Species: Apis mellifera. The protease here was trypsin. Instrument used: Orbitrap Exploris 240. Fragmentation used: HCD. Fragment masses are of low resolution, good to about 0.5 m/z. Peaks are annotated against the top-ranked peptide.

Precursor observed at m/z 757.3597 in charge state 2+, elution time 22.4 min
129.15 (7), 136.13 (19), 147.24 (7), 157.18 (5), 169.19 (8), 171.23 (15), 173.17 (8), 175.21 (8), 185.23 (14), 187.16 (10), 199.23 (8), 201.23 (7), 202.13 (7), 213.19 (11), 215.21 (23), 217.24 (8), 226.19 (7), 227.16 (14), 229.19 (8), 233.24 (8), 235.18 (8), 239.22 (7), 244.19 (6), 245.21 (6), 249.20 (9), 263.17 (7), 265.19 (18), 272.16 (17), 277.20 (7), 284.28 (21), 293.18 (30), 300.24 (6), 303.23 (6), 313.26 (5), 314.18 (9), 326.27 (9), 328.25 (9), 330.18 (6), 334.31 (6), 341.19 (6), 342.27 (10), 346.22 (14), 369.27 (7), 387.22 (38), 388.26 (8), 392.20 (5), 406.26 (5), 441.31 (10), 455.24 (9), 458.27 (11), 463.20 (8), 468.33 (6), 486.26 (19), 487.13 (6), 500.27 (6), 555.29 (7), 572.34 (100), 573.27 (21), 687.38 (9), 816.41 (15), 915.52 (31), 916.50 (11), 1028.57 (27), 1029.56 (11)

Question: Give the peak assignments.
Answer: 157.18: y(1)-H2O, 173.17: b(2), 175.21: y(1), 244.19: a(3), 272.16: b(3), 328.25: y(3)-H2O, 346.22: y(3), 369.27: b(4)-H2O, 387.22: b(4), 388.26: b(4) isotope, 468.33: b(5)-H2O, 486.26: b(5), 487.13: b(5) isotope, 555.29: y(5)-NH3, 572.34: y(5), 573.27: y(5) isotope, 687.38: y(6), 816.41: y(7), 915.52: y(8), 916.50: y(8) isotope, 1028.57: y(9), 1029.56: y(9) isotope

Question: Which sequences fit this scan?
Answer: GDVDVIVEDPEGNR [firm, 99%]

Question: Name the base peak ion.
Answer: The identity of the m/z 572.34 peak is y(5): the last 5 residues (PEGNR), charge 1+.

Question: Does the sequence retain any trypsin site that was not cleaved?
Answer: Count: 0.

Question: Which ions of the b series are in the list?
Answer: b2, b3, b4 and b5.

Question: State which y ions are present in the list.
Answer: y1, y3, y5, y6, y7, y8 and y9.